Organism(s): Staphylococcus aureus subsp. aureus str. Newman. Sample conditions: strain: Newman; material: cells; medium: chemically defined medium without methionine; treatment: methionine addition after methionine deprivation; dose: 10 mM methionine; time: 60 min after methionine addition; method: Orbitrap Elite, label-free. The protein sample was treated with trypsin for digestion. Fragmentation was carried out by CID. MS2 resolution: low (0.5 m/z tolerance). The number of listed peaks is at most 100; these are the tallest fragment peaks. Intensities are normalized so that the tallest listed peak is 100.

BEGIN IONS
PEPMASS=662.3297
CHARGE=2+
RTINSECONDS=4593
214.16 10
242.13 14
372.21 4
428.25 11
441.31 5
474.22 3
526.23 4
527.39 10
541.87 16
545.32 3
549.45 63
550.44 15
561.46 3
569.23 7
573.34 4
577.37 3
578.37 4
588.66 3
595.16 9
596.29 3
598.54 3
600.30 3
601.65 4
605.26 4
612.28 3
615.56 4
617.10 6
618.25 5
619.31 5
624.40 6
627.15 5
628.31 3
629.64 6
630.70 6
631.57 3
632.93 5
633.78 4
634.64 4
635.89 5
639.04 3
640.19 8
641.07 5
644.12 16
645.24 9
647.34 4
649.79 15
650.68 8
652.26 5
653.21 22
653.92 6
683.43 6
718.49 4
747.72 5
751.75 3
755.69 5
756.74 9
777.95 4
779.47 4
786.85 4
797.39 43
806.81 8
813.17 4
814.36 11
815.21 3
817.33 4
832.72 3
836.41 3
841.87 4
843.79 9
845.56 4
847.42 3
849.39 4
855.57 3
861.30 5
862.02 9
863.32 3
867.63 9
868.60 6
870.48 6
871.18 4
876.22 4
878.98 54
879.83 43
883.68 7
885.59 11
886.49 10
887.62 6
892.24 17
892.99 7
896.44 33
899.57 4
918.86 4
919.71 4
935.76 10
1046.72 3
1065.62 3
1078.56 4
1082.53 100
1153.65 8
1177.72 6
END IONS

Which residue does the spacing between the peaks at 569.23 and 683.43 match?
Peak-to-peak difference 114.20; matches asparagine (N), residue mass 114.04.

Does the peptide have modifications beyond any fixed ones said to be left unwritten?
Yes, this peptide has carbamidomethylation on the N-terminus.

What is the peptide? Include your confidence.
[Carbamidomethyl]-LAWVNNQYMK (confidence 85%)

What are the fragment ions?
441.31 [y3] | 569.23 [y4] | 683.43 [y5] | 797.39 [y6] | 896.44 [y7] | 1082.53 [y8] | 541.87 [y8^2+] | 1153.65 [y9] | 242.13 [b2] | 428.25 [b3] | 527.39 [b4] | 624.40 [b5-17] | 214.16 [a2] | 653.21 [precursor-18^2+]

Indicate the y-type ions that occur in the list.
y3, y4, y5, y6, y7, y8 and y9.